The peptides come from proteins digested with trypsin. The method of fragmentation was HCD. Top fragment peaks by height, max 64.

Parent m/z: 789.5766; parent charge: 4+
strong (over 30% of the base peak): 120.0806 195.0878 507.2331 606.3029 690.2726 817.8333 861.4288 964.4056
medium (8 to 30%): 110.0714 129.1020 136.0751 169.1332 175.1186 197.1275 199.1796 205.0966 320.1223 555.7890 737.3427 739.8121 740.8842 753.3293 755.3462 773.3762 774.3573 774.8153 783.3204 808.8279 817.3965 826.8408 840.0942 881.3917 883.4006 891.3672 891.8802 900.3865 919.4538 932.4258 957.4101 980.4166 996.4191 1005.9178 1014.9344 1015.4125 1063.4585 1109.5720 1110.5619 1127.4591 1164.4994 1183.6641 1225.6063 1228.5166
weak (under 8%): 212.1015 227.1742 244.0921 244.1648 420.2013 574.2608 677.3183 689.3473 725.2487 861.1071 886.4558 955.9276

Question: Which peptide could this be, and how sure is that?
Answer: GHNDGEDSLTHTDVSSFQTMDQM(ox)VSNMR
ID confidence: 0.95
Alternative assignments: GHNDGEDSLTHTDVSSFQTM(ox)DQMVSNMR - 0.05
These differ only in where the modification sits.

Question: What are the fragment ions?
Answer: 175.1186 y1; 420.2013 y3; 507.2331 y4; 606.3029 y5; 753.3293 y6; 881.3917 y7; 996.4191 y8; 1127.4591 y9; 1228.5166 y10; 195.0878 b2; 725.2487 b7; 690.2726 b13^2; 739.8121 b14^2; 783.3204 b15^2; 826.8408 b16^2; 900.3865 b17^2; 964.4056 b18^2; 1014.9344 b19^2; 817.3965 y7-CH4SO; 932.4258 y8-CH4SO; 1063.4585 y9-CH4SO; 774.8153 b15-NH3^2; 817.8333 b16-H2O^2; 891.3672 b17-H2O^2; 1005.9178 b19-H2O^2; 244.0921 internal-DQ; 110.0714 H immonium; 120.0806 F immonium

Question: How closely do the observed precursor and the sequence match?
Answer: The calculated value is m/z 789.5829, and the resulting error is -8.0 ppm.

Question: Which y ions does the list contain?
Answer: y1, y3, y4, y5, y6, y7, y8, y9 and y10.

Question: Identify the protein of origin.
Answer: Myeloid leukemia factor 1 (MLF1, P58340), residues 56 to 83.

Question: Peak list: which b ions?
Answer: b2, b7, b13, b14, b15, b16, b17, b18 and b19.